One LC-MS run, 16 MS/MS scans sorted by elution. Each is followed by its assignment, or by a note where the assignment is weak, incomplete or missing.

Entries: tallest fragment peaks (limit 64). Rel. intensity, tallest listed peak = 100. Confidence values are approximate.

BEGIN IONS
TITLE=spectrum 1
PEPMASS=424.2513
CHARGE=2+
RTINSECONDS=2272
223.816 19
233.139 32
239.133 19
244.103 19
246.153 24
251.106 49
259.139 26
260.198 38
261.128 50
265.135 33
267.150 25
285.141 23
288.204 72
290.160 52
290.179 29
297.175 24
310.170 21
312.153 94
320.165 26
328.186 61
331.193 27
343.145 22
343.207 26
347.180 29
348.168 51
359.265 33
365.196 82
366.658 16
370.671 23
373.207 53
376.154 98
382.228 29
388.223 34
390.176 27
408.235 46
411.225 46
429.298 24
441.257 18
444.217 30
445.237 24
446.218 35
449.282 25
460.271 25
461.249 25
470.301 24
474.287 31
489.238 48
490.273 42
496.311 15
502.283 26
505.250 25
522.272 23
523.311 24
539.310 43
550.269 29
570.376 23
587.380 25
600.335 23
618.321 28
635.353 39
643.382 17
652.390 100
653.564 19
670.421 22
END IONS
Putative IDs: {"LM(ox)LDVIK": "low, 55%"}
Fragment assignments: b2 = 261.128 | b4 = 489.238 | y2 = 260.198 | y3 = 359.265 | y4 = 474.287 | y5 = 587.380

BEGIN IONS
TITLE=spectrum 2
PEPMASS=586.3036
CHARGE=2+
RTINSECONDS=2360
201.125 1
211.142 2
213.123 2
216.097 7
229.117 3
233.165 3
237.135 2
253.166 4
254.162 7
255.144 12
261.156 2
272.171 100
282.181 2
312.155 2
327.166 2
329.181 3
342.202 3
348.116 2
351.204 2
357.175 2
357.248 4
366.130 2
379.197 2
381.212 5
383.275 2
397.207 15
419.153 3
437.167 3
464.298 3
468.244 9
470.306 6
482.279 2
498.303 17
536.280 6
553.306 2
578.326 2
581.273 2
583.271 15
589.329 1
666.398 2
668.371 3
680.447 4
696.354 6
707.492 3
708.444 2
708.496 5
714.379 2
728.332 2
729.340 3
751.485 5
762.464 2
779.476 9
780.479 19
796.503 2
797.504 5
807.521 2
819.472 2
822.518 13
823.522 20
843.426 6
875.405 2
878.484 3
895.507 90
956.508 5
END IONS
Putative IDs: {"SQLFIN(deam)SYAK": "high, 90%"}
Fragment assignments: y5 = 583.271 | y4 = 468.244 | b2 = 216.097 | y7 = 843.426 | y6 = 696.354 | y8 = 956.508 | y3 = 381.212 | b3 = 329.181 | b3-NH3 = 312.155 | y2-NH3 = 201.125 | b5 = 589.329

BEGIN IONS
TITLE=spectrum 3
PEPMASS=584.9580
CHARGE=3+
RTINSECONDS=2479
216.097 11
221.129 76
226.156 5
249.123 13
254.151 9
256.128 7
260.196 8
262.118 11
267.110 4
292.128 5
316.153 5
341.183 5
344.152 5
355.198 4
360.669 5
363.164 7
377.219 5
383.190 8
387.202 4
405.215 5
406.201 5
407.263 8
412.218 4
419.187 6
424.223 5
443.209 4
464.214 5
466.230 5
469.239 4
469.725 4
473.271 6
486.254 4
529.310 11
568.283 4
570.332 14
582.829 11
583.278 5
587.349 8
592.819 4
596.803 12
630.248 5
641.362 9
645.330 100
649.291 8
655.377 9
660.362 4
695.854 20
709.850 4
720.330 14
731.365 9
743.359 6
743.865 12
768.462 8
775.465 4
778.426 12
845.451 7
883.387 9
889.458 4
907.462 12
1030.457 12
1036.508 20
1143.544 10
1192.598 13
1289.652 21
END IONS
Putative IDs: {"TFNTPGVEEHAYFLK": "very high, 99%"}
Fragment assignments: y11^2+ = 645.330 | a2 = 221.129 | y11 = 1289.652 | y12^2+ = 695.854 | y8 = 1036.508 | y4 = 570.332 | b2 = 249.123 | y10 = 1192.598 | y7 = 907.462 | y13-H2O^2+ = 743.865 | y6 = 778.426 | y10^2+ = 596.803 | int FN = 262.118 | int NT = 216.097 | y5 = 641.362 | int PGV = 254.151 | y3 = 407.263 | int PGVEEH = 649.291 | y2 = 260.196 | int PGVE = 383.190 | b3 = 363.164 | int TPG = 256.128 | b4 = 464.214 | int YFL = 424.223 | int TPGV = 355.198 | y7-H2O = 889.458 | int EH = 267.110

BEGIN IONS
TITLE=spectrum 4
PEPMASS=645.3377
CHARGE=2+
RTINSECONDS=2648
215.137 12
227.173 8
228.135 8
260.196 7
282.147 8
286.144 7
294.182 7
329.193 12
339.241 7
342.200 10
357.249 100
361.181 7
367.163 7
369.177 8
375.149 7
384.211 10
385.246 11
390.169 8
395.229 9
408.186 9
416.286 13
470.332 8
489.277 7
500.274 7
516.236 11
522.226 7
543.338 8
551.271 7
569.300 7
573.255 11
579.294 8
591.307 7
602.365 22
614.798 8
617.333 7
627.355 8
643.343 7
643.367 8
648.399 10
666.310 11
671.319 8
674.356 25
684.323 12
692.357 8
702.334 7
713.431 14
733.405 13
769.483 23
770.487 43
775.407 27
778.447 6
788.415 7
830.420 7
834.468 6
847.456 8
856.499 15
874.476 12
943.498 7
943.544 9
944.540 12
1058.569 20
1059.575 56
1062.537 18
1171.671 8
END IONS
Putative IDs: {"LNTNNMWGIVK": "high, 90%"}
Fragment assignments: y5 = 602.365 | y9 = 1062.537 | y4 = 416.286 | y6 = 733.405 | y7 = 847.456 | b2 = 228.135 | y7-NH3 = 830.420

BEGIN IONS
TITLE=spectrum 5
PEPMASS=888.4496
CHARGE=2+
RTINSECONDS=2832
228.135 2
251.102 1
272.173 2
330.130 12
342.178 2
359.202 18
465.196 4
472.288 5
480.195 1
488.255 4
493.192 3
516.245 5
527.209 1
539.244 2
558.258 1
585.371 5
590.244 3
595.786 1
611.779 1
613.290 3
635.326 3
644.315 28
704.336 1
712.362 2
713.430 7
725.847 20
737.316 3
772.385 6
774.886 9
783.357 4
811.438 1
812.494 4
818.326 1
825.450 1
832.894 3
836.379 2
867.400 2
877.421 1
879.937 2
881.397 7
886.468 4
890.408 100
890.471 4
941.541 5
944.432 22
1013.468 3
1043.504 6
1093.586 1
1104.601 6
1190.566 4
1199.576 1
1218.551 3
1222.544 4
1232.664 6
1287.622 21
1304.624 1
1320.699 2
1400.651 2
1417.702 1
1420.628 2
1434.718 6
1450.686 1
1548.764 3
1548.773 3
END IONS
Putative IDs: {"NLNN(deam)SQYEVQIISPR": "moderate, 80%"}
Fragment assignments: y3 = 359.202 | y13^2+ = 774.886 | y6 = 713.430 | y10 = 1232.664 | y9 = 1104.601 | y12 = 1434.718 | y4 = 472.288 | y5 = 585.371 | y8 = 941.541 | y7 = 812.494 | y13 = 1548.764 | b2 = 228.135 | parent-NH3^2+ = 879.937 | b3 = 342.178 | y2 = 272.173 | b12-NH3 = 1400.651 | b12 = 1417.702 | b11 = 1304.624 | b5-NH3 = 527.209 | b7-NH3 = 818.326

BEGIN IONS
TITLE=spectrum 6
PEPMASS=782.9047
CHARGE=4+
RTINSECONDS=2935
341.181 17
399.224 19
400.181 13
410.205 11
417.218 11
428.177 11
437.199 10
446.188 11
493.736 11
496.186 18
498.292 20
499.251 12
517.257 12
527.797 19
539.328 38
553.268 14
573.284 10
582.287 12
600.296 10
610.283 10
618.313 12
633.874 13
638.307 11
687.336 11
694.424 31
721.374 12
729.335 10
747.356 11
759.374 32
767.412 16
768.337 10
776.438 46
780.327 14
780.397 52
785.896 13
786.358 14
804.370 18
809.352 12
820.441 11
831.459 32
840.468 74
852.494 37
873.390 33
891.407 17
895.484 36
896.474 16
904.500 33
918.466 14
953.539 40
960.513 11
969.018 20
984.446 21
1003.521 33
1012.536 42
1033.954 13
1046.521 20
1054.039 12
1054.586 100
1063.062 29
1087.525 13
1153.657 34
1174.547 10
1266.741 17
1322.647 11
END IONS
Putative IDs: {"VTSASATGESLTSEQQN(deam)GLLVTTASPHSLLK": "high, 95%"}
Fragment assignments: y10 = 1054.586 | y16^2+ = 840.468 | y15^2+ = 776.438 | y19^2+ = 1012.536 | y9 = 953.539 | y8 = 852.494 | y17-H2O^2+ = 895.484 | y11 = 1153.657 | b10-H2O = 873.390 | y19-H2O^2+ = 1003.521 | y17^2+ = 904.500 | y16-H2O^2+ = 831.459 | y6 = 694.424 | y20^2+ = 1063.062 | y18^2+ = 969.018 | y10^2+ = 527.797 | int N(deam)GLL = 399.224 | b9 = 804.370 | b4-H2O = 341.181 | y12 = 1266.741 | b10 = 891.407 | b9-H2O = 786.358 | b12-H2O = 1087.525 | y12^2+ = 633.874 | b6 = 517.257 | b7 = 618.313 | b6-H2O = 499.251 | int TSEQ = 446.188 | y18-NH3^2+ = 960.513 | b7-H2O = 600.296 | b13-H2O = 1174.547

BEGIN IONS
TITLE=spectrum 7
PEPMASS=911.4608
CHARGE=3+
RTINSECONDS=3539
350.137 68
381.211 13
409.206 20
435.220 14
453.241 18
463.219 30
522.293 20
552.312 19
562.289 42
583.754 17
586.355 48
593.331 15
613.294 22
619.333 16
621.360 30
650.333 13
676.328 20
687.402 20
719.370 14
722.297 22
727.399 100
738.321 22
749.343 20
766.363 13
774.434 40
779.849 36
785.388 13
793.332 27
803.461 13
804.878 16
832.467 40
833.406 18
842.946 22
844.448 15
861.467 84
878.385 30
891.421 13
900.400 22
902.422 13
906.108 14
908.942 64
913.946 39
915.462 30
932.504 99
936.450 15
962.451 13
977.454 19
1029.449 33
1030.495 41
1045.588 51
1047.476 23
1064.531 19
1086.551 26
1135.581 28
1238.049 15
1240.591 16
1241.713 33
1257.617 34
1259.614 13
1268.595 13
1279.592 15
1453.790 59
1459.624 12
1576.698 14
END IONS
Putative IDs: {"SDFIVNENQPLPDPVLASSTPQTIK plus a sodium ion in place of a proton (+21.982 Da), site not determined": "high, 90%"}
Fragment assignments: y14^2+ = 727.399 | y9 = 932.504 | y8 = 861.467 | b3 = 350.137 | y14 = 1453.790 | y10 = 1045.588 | y5 = 586.355 | b5 = 562.289 | y7 = 774.434 | y16^2+ = 832.467 | y12 = 1241.713 | y12^2+ = 621.360 | b4 = 463.219 | y21^2+ = 1135.581 | y6 = 687.402 | b6 = 676.328 | int PDPVL = 522.293 | int PDPV = 409.206 | y8-NH3 = 844.448 | int PDPVLA = 593.331 | b11 = 1279.592

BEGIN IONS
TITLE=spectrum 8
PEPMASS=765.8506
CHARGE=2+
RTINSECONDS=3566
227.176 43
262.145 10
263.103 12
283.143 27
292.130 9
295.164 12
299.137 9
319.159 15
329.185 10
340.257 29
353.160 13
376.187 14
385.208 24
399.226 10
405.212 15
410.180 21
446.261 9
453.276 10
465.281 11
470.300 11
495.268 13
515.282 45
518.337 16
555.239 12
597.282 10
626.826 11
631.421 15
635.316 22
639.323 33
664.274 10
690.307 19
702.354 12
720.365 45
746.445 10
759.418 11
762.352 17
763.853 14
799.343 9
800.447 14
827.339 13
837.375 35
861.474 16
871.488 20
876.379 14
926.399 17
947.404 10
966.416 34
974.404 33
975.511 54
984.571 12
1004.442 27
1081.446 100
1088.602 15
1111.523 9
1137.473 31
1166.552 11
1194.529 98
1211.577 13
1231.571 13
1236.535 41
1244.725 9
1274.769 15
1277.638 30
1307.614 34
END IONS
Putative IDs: {"YFSYEHFYVIY": "low, 55%"}
Fragment assignments: b9 = 1236.535 | b7 = 974.404 | b8 = 1137.473 | a2 = 283.143 | b6 = 827.339 | y2 = 295.164 | a6 = 799.343

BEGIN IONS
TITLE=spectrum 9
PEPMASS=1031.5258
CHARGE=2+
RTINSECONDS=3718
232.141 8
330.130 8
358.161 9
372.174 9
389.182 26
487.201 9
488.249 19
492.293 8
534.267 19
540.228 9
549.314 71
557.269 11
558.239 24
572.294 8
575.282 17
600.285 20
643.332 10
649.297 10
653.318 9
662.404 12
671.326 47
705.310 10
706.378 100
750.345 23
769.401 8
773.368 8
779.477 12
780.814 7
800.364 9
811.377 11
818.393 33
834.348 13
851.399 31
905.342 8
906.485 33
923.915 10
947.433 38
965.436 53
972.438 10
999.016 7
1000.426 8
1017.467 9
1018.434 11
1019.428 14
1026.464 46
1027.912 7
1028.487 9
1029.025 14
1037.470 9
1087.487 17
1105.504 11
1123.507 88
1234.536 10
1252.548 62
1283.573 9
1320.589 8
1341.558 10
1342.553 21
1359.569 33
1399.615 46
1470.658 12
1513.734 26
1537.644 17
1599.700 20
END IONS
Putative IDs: {"ELGLPIRPEC(triox)PM(ox)IGFIGR": "very low, 35%"}
Fragment assignments: y5 = 549.314 | y8 = 906.485 | b13 = 1513.734 | y6 = 662.404 | b7 = 779.477 | y11 = 1283.573 | y2 = 232.141 | y4 = 492.293

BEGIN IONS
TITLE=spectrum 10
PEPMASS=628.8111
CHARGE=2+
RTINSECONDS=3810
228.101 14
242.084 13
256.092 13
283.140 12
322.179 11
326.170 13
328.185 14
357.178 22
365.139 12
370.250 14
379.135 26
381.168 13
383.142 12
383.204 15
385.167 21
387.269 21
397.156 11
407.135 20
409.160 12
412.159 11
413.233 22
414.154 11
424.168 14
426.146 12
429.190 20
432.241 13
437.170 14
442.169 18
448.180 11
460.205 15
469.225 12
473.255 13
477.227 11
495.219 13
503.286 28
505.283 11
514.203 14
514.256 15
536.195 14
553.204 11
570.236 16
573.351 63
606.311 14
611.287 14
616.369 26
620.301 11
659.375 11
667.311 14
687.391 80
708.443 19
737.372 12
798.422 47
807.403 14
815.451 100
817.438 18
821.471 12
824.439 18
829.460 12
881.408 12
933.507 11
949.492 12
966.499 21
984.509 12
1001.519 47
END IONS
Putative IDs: {"(+26)-DNWQNWVLR": "high, 85%"}
Fragment assignments: y6 = 815.451 | y5 = 687.391 | y4 = 573.351 | y6-NH3 = 798.422 | y7 = 1001.519 | y3 = 387.269 | int NWQ = 429.190 | b3 = 442.169 | b4 = 570.236 | y3-NH3 = 370.250 | b3-H2O = 424.168 | a2 = 228.101 | b2 = 256.092 | y7-NH3 = 984.509 | parent-NH3^2+ = 620.301 | b4-NH3 = 553.204

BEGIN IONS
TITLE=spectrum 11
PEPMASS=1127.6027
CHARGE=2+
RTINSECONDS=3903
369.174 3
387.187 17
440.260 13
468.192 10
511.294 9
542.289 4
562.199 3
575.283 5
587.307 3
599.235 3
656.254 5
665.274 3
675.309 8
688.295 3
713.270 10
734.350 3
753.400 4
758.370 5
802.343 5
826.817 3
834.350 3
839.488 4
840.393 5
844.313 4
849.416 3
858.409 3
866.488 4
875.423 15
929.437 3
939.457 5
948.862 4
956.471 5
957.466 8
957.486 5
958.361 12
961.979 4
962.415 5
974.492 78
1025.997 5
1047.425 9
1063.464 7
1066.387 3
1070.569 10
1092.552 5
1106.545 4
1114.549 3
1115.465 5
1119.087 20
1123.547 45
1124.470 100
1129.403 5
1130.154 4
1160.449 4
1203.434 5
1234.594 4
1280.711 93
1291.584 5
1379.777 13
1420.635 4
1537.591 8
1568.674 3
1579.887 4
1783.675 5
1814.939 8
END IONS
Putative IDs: {"TPSFNQSLVPLGFLNQAPAPR": "high, 90%"}
Fragment assignments: y12 = 1280.711 | b9 = 974.492 | parent-NH3^2+ = 1119.087 | b8 = 875.423 | y4 = 440.260 | y13 = 1379.777 | y10 = 1070.569 | y5 = 511.294 | b17 = 1814.939 | b9-NH3 = 957.466 | b6 = 675.309 | b9-H2O = 956.471 | y15 = 1579.887 | y7 = 753.400 | y8 = 866.488 | b8-NH3 = 858.409

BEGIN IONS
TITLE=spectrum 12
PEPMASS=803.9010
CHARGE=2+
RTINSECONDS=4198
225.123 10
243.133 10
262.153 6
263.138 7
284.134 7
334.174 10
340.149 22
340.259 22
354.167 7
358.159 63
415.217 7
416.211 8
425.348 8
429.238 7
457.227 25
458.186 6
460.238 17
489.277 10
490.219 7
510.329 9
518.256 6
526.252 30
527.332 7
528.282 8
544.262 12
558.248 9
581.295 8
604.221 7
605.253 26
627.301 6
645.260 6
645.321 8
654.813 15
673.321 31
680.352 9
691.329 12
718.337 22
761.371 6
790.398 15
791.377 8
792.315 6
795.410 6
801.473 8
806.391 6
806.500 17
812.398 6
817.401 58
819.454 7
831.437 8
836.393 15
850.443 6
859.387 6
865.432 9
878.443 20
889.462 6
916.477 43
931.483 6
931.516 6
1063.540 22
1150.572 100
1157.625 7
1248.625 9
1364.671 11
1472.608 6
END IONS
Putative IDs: {"(ac)-LSDVSFVVLDEADR": "high, 90%"}
Fragment assignments: y10 = 1150.572 | b3 = 358.159 | y7 = 817.401 | y8 = 916.477 | b6-H2O = 673.321 | b5-H2O = 526.252 | y5 = 605.253 | b4 = 457.227 | y6 = 718.337 | y9 = 1063.540 | b3-H2O = 340.149 | b7 = 790.398 | b6 = 691.329 | b5 = 544.262 | y12 = 1364.671 | int VSF = 334.174 | b2-H2O = 225.123 | b2 = 243.133 | y4 = 490.219 | b8 = 889.462

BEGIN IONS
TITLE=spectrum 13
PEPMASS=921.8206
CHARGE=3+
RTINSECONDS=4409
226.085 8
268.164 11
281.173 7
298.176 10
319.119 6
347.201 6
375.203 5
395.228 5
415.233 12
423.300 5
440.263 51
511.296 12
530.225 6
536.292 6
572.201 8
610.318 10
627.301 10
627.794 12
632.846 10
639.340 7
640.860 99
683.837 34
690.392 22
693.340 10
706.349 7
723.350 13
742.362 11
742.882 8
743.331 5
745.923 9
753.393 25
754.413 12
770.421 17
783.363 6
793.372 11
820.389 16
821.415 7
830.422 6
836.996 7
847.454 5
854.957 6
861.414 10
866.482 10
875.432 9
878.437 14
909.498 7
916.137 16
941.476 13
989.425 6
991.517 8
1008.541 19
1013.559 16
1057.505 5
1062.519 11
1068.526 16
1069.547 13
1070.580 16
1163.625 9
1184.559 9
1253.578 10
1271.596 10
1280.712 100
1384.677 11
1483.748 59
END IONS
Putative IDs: {"SPIPNTPSFN(deam)QSLVPLGFLNQAPAPR": "high, 85%", "SPIPNTPSFNQ(deam)SLVPLGFLNQAPAPR": "very low, 15%"}
Fragment assignments under the best match: y12 = 1280.712 | y12^2+ = 640.860 | b14 = 1483.748 | y4 = 440.263 | y7 = 753.393 | y13^2+ = 690.392 | parent-NH3^3+ = 916.137 | y10 = 1070.580 | y9 = 1013.559 | b9 = 941.476 | int PLGF = 415.233 | y5 = 511.296 | int PLG = 268.164 | b13 = 1384.677 | y8 = 866.482 | b12-H2O = 1253.578 | b12 = 1271.596 | b3 = 298.176 | b6 = 610.318 | b11 = 1184.559 | b4 = 395.228 | int LVPL = 423.300 | int FLN = 375.203

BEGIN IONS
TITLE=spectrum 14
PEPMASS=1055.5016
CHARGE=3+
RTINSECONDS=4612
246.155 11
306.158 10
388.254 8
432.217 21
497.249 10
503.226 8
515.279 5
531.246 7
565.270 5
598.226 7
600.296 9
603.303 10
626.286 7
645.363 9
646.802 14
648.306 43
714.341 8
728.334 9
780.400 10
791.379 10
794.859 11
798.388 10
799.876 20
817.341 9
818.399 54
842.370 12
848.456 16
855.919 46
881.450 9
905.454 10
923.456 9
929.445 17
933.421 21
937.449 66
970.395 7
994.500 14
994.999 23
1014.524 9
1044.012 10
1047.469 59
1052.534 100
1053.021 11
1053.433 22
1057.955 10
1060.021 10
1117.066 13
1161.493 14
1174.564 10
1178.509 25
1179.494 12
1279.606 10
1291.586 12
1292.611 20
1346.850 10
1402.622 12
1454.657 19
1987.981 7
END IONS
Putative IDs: {"(ac)-AFASLINSQHDLEELYLMNDGISEDAAR": "very low, 25%"}
Fragment assignments: b16^2+ = 937.449 | y10 = 1047.469 | y8 = 818.399 | b15^2+ = 855.919 | y11 = 1178.509 | y9 = 933.421 | y4 = 432.217 | y13 = 1454.657 | y11-NH3 = 1161.493 | y12 = 1291.586 | y2 = 246.155 | b6 = 645.363

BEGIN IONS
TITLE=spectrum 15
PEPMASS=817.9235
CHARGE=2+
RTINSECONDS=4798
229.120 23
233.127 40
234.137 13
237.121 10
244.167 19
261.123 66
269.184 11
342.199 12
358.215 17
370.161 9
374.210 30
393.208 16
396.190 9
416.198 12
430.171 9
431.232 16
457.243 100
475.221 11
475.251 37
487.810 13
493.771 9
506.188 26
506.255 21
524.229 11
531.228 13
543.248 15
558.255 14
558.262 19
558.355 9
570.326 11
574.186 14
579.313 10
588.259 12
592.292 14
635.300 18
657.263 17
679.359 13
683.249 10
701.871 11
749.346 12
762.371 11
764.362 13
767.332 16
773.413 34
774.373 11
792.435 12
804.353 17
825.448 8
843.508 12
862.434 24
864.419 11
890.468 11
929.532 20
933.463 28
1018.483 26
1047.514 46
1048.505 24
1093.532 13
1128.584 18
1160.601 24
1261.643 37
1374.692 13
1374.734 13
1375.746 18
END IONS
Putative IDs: {"(+26)-SFLTLNALNEFDPK": "high, 90%"}
Fragment assignments: b4-H2O = 457.243 | b2 = 261.123 | y9 = 1047.514 | a2 = 233.127 | b4 = 475.251 | y11 = 1261.643 | b7 = 773.413 | b3 = 374.210 | y8 = 933.463 | int NEFD = 506.188 | y10 = 1160.601 | y7 = 862.434 | y4 = 506.255 | y2 = 244.167 | y5 = 635.300 | y12 13C = 1375.746 | y12-NH3^2+ = 679.359 | y12 = 1374.734 | y6 = 749.346 | b5-H2O = 570.326

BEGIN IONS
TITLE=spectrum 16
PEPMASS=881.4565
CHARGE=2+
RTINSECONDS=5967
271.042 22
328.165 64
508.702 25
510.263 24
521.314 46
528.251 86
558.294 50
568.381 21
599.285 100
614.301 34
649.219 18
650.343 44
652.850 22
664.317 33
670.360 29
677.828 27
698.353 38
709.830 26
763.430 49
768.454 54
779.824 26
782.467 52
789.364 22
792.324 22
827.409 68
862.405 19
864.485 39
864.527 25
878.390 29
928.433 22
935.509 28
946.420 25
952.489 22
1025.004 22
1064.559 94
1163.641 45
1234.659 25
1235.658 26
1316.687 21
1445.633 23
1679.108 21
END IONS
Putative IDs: {"(+26)-MGLEAAVEATLEFLNK": "high, 85%"}
Fragment assignments: b6 = 599.285 | y9 = 1064.559 | b5 = 528.251 | b8 = 827.409 | b3 = 328.165 | y6 = 763.430 | y4 = 521.314 | y10 = 1163.641 | y5 = 650.343 | y7 = 864.485 | b7 = 698.353 | a7 = 670.360 | y8 = 935.509 | y11 13C = 1235.658 | y11 = 1234.659

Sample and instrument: Source organism: Arabidopsis thaliana. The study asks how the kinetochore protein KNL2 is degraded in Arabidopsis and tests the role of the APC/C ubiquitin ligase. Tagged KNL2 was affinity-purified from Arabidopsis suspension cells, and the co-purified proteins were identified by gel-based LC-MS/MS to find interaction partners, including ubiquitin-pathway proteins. The sample: extract: IgG bead affinity purification, in-gel tryptic digest. Digestion: trypsin. Note that the instrument was maXis.